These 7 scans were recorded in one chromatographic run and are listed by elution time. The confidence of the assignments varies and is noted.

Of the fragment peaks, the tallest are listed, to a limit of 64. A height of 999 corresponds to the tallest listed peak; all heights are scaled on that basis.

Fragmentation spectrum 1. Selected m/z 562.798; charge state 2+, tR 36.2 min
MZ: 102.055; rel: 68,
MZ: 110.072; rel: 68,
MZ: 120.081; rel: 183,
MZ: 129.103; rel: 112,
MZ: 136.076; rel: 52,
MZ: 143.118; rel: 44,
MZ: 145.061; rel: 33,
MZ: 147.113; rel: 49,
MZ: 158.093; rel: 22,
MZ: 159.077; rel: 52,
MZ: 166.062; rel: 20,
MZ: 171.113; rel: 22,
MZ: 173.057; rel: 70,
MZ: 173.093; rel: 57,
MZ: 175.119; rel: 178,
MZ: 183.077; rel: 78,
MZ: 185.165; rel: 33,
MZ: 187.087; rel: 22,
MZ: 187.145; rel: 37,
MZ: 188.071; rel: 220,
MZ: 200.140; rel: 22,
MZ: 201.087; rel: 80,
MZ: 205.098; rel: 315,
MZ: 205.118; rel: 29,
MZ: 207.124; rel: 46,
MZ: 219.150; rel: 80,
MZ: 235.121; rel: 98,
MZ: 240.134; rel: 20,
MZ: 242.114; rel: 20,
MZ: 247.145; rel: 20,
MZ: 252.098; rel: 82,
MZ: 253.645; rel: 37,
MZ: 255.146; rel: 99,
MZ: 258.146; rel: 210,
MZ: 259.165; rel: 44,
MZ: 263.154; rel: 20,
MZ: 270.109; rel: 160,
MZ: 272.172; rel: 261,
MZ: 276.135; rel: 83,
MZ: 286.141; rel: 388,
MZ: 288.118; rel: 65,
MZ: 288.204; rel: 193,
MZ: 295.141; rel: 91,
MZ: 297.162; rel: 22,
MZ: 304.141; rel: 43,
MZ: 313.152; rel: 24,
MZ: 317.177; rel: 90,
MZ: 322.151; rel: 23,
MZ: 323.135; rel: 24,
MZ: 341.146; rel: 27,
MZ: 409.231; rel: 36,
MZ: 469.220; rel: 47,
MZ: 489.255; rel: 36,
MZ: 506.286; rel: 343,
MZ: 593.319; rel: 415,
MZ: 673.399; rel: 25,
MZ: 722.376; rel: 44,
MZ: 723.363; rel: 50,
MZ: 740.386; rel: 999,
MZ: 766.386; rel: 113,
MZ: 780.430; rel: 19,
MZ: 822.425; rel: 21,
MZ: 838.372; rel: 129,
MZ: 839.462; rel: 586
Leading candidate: unknown

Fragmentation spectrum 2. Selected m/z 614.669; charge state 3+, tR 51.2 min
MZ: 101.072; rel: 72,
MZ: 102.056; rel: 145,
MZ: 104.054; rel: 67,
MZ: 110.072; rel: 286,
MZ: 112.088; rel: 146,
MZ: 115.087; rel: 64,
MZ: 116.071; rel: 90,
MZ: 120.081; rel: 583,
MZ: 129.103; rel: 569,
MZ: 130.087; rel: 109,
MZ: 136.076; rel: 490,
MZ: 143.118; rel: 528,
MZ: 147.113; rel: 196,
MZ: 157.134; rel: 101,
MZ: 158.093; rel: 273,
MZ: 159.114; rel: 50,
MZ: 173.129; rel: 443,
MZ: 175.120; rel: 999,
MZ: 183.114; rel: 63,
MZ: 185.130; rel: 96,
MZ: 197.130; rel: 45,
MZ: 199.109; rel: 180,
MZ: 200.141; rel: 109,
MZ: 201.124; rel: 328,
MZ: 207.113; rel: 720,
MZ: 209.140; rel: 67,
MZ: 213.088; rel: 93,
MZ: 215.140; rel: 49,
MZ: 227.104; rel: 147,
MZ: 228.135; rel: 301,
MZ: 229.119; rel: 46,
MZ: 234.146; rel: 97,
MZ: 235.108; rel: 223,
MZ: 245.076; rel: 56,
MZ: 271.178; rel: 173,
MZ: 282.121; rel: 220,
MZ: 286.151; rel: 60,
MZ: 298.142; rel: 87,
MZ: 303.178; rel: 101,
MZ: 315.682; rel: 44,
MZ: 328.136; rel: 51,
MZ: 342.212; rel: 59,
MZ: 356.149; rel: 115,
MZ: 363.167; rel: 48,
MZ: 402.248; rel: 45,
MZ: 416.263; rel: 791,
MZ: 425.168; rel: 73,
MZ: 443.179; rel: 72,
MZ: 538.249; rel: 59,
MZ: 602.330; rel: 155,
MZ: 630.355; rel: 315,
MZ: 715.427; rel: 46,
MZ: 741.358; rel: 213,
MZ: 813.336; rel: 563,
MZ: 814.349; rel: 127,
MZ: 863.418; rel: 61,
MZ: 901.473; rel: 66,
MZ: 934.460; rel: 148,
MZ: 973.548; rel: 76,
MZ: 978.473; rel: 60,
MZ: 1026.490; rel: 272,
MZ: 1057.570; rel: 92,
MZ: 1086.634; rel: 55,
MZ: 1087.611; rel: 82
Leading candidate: SLPEESIITELPEKTR [55%]; else none of these [45%]
Annotated peaks: {"175.120": "y1", "630.355": "y5", "315.682": "y5++", "973.548": "y8", "1086.634": "y9", "201.124": "b2", "158.093": "y1-NH3", "183.114": "b2-H2O", "538.249": "b5-H2O", "173.129": "a2", "356.149": "internal PEE", "443.179": "internal PEES", "102.056": "Imm-E", "112.088": "Imm-R-NH3"}

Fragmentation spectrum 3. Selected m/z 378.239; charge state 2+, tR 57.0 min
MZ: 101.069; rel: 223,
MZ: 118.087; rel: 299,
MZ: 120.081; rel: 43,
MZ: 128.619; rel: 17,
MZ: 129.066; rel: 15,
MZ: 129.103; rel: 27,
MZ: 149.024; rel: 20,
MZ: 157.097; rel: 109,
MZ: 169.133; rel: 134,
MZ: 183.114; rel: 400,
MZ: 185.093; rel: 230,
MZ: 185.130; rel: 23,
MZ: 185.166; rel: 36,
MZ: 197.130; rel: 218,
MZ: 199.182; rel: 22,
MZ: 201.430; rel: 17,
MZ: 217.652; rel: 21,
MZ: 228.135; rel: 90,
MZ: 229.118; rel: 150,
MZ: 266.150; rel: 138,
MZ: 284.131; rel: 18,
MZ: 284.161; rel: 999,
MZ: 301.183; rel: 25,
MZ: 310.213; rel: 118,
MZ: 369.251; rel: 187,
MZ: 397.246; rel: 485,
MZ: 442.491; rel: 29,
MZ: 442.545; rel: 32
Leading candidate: unknown

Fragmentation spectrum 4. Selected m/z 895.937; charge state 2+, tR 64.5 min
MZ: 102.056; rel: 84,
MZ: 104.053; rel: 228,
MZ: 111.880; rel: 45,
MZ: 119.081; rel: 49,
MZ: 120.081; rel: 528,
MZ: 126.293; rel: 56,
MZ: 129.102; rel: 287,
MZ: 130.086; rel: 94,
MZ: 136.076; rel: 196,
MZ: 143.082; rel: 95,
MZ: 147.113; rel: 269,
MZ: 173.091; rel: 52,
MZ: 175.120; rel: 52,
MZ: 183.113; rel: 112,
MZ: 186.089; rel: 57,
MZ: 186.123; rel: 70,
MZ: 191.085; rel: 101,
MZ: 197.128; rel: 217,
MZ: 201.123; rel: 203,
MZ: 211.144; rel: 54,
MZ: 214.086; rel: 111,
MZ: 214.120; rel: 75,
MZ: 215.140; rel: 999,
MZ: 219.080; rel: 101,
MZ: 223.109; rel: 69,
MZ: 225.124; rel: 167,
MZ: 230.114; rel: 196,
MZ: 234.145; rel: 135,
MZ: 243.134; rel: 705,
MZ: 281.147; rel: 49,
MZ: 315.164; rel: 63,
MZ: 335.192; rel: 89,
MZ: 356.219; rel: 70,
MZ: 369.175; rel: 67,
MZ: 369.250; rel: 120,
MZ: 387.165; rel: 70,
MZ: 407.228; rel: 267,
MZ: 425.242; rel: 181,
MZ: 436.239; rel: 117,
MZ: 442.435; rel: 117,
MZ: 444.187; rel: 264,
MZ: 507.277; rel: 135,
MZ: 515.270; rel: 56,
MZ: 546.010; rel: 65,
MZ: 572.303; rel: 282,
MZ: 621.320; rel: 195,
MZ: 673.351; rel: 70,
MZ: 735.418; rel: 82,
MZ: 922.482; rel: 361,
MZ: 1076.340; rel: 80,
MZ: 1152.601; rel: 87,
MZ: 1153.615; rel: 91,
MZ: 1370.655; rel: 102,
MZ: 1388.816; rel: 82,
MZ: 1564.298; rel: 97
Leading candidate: unassigned
Part of the spectrum fits: ELISM[+15.9949]FMSTINATTSK, charge 2, m/z 895.44; its peaks: y1 147.113, y2 234.145, b2 243.134, y3 335.192, b3 356.219, y4 436.239, y5 507.277, y6 621.320, y9 922.482

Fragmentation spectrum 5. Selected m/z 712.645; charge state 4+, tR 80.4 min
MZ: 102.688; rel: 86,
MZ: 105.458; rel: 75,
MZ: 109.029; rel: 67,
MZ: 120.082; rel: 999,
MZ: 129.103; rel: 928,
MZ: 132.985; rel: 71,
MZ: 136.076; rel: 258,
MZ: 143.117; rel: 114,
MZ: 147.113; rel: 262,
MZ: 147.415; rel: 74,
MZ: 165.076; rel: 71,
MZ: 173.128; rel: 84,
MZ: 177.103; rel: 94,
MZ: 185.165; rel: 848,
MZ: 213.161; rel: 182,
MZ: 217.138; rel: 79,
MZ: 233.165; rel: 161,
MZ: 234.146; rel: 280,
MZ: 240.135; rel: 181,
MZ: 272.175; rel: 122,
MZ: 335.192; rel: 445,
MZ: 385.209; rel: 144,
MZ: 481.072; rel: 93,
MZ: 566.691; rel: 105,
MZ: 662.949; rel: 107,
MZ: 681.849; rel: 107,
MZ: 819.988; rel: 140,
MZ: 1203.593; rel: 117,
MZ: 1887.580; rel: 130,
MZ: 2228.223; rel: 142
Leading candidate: no peptide assigned

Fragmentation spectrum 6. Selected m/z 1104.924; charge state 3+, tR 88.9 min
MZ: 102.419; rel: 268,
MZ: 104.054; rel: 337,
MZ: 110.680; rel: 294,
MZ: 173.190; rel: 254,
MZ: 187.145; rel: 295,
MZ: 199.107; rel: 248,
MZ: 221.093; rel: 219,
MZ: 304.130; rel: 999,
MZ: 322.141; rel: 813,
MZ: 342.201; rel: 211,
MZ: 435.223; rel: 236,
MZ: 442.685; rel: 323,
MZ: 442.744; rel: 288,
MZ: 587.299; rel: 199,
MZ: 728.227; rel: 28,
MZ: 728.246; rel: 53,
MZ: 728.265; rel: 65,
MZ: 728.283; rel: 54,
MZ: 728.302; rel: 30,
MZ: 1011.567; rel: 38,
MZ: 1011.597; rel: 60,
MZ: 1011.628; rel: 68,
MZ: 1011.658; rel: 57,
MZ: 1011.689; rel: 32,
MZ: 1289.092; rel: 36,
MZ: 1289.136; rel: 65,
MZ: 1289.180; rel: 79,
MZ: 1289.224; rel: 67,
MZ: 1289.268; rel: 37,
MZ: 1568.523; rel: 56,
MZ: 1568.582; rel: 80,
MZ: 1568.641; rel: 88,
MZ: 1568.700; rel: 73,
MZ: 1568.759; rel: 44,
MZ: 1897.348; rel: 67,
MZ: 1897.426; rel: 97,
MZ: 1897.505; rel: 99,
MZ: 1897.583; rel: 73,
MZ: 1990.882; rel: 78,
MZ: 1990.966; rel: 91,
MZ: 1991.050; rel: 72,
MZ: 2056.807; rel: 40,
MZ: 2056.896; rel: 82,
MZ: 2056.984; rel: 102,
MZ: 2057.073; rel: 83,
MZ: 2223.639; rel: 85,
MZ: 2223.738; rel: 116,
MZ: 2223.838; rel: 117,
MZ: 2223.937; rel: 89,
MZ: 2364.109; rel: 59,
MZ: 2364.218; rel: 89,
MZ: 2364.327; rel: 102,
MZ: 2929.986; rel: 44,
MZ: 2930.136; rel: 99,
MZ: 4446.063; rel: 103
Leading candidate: GYTIISTPPPSSGGTHLIEILNIIENFDVSK [60%]; else none of these [40%]
Annotated peaks: {"1289.180": "y24++", "221.093": "b2", "322.141": "b3", "435.223": "b4", "304.130": "b3-H2O"}

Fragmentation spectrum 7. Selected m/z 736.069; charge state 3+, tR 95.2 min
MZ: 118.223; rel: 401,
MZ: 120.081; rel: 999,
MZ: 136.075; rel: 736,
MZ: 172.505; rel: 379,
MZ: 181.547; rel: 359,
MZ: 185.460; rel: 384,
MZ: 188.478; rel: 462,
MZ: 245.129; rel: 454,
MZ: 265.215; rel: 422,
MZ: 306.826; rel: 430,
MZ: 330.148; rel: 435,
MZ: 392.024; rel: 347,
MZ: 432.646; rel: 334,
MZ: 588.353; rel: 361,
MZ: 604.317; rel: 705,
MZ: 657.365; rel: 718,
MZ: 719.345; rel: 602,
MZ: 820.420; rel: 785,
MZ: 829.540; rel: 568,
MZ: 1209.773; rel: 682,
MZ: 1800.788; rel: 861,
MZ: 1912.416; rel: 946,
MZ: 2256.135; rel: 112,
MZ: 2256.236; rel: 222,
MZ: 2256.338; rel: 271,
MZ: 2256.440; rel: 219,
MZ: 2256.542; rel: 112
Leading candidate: LADPFIYLIISLQDPMTQK [60%]; else none of these [40%]
Annotated peaks: {"604.317": "y5", "719.345": "y6", "657.365": "b6", "820.420": "b7", "245.129": "y4-H2O++", "330.148": "internal PMT", "120.081": "Imm-F", "136.075": "Imm-Y"}

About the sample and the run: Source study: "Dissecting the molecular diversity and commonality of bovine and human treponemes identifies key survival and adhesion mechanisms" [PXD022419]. Recorded for this sample: material: cell pellet. The peptides come from proteins digested with trypsin. For these measurements the instrument was Q Exactive.